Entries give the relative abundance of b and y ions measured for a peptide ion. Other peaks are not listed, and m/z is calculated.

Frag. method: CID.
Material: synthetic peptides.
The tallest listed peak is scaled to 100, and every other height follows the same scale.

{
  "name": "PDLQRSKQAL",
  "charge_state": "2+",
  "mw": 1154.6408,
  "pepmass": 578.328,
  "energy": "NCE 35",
  "data": [[203.14, 2.0, "y2+"], [213.09, 11.0, "b2+"], [326.17, 5.0, "b3+"], [331.20, 4.0, "y3+"], [413.23, 16.0, "b7++"], [415.75, 5.0, "y7++"], [454.23, 6.0, "b4+"], [459.29, 9.0, "y4+"], [472.29, 97.0, "y8++"], [477.26, 65.0, "b8++"], [512.78, 100.0, "b9++"], [529.80, 14.0, "y9++"], [546.32, 8.0, "y5+"], [610.33, 11.0, "b5+"], [697.36, 5.0, "b6+"], [702.43, 10.0, "y6+"], [825.46, 40.0, "b7+"], [830.48, 10.0, "y7+"], [943.57, 7.0, "y8+"], [953.52, 3.0, "b8+"], [1058.60, 3.0, "y9+"]]
}

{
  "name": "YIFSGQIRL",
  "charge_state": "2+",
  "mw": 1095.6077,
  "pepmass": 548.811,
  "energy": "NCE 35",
  "data": [[277.15, 34.0, "b2+"], [288.20, 7.0, "y2+"], [401.29, 6.0, "y3+"], [410.74, 15.0, "y7++"], [424.22, 8.0, "b3+"], [467.28, 2.0, "y8++"], [483.26, 35.0, "b8++"], [511.26, 7.0, "b4+"], [529.35, 4.0, "y4+"], [568.28, 1.0, "b5+"], [586.37, 17.0, "y5+"], [673.40, 25.0, "y6+"], [696.34, 4.0, "b6+"], [809.42, 6.0, "b7+"], [820.47, 100.0, "y7+"], [965.52, 1.0, "b8+"]]
}

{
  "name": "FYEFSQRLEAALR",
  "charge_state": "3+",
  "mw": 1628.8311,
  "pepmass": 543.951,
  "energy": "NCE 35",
  "data": [[311.14, 12.0, "b2+"], [414.76, 2.0, "y7++"], [430.28, 5.0, "y4+"], [440.18, 6.0, "b3+"], [478.79, 3.0, "y8++"], [479.72, 2.0, "b7++"], [522.30, 11.0, "y9++"], [536.27, 2.0, "b8++"], [559.32, 5.0, "y5+"], [587.25, 3.0, "b4+"], [595.84, 21.0, "y10++"], [600.79, 3.0, "b9++"], [636.31, 1.0, "b10++"], [660.36, 100.0, "y11++"], [672.40, 2.0, "y6+"], [741.89, 12.0, "y12++"]]
}

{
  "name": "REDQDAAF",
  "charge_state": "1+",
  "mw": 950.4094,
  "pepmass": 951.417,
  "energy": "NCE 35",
  "data": [[286.15, 3.0, "b2+"], [401.18, 46.0, "b3+"], [529.24, 8.0, "b4+"], [644.26, 100.0, "b5+"], [715.30, 6.0, "b6+"], [786.34, 13.0, "b7+"]]
}

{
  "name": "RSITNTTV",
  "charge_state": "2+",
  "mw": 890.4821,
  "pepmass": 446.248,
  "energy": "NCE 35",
  "data": [[219.13, 21.3, "y2+"], [320.18, 6.4, "y3+"], [337.19, 4.3, "b6++"], [357.22, 8.5, "b3+"], [387.71, 100.0, "b7++"], [434.22, 4.3, "y4+"], [458.27, 6.4, "b4+"], [535.27, 4.3, "y5+"], [572.32, 10.6, "b5+"], [673.36, 38.3, "b6+"], [774.41, 70.2, "b7+"]]
}

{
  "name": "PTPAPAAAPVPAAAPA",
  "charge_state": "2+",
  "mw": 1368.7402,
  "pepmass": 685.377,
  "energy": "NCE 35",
  "data": [[258.14, 3.0, "y3+"], [497.27, 13.0, "y6+"], [596.34, 3.0, "y7+"], [606.32, 3.0, "b7+"], [677.36, 5.0, "b8+"], [693.39, 2.0, "y8+"], [764.43, 2.0, "y9+"], [873.48, 20.0, "b10+"], [1041.57, 3.0, "b12+"], [1112.61, 8.0, "b13+"], [1183.65, 100.0, "b14+"]]
}